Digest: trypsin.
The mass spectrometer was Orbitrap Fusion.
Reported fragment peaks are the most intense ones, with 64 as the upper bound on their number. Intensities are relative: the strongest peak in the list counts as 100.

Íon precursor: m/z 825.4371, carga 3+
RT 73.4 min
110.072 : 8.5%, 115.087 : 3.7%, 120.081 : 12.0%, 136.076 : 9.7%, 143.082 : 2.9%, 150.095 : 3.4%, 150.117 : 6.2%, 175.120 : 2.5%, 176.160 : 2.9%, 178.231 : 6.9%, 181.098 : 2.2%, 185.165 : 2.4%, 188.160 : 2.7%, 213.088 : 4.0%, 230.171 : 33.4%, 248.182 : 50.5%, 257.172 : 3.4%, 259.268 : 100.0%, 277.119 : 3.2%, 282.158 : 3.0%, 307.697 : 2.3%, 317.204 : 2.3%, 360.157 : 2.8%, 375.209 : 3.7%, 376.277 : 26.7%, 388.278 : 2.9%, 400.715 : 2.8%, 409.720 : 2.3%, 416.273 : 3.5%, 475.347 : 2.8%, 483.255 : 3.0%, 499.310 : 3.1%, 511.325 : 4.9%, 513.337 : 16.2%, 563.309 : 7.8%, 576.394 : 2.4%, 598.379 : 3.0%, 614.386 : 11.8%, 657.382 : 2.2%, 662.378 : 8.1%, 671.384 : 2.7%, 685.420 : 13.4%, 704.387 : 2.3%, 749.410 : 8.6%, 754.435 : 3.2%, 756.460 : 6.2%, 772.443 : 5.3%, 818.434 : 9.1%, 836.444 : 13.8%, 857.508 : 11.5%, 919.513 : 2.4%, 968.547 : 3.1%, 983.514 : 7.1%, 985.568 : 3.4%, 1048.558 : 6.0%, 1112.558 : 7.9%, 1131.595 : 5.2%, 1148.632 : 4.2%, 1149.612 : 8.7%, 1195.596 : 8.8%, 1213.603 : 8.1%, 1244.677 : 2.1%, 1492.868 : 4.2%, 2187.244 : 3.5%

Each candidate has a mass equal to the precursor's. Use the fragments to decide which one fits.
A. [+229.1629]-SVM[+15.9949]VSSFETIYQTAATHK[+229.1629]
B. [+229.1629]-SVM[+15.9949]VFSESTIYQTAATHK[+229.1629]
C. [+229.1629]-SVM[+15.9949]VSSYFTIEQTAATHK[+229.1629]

A

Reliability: very high, 99%
Fragment matches: 110.072 imm. H; 115.087 int(AA-CO); 120.081 imm. F; 136.076 imm. Y; 143.082 int(AA); 230.171 cleaved tag; 257.172 y2++; 277.119 int(FE); 307.697 y3++; 317.204 b1; 376.277 y1; 388.278 a2; 416.273 b2; 499.310 b3-CH4SO; 513.337 y2; 563.309 b3; 598.379 b4-CH4SO; 614.386 y3; 662.378 b4; 685.420 y4; 749.410 b5; 756.460 y5; 772.443 b6-CH4SO; 818.434 b6-H2O; 836.444 b6; 857.508 y6; 919.513 b7-CH4SO; 968.547 y7-NH3; 983.514 b7; 985.568 y7; 1048.558 b8-CH4SO; 1112.558 b8; 1148.632 y8; 1149.612 b9-CH4SO; 1195.596 b9-H2O; 1213.603 b9